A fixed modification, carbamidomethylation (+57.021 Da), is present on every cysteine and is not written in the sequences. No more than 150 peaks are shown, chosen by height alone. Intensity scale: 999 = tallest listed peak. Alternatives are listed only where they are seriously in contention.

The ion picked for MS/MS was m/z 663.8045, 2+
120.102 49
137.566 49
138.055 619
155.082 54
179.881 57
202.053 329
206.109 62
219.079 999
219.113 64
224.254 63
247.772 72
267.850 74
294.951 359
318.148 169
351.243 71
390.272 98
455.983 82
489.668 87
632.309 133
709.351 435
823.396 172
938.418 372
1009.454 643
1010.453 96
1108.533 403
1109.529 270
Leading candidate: AM(+15.99)VADNPSYNTK (fairly confident)
Modified residues: oxidation on M2 | Elemental formula: C55H87N15O21S | Mass error: +1.7 ppm | Source protein: DNA ligase 3 (LIG3, P49916) | Location: 271-282 | Protein's organism: Homo sapiens | Neutral mass: 1325.594 Da | Stretches of unproven order: A1-M2, P7-K12
Fragment ions: 155.082: b2-CH4SO+, 219.079: b2+, 318.148: b3+, 709.351: y6+, 823.396: y7+, 938.418: y8+, 1009.454: y9+, 1010.453: y9+ isotope, 1108.533: y10+, 1109.529: y10+ isotope

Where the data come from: Origin (species): Homo sapiens. Which fragmentation method? HCD.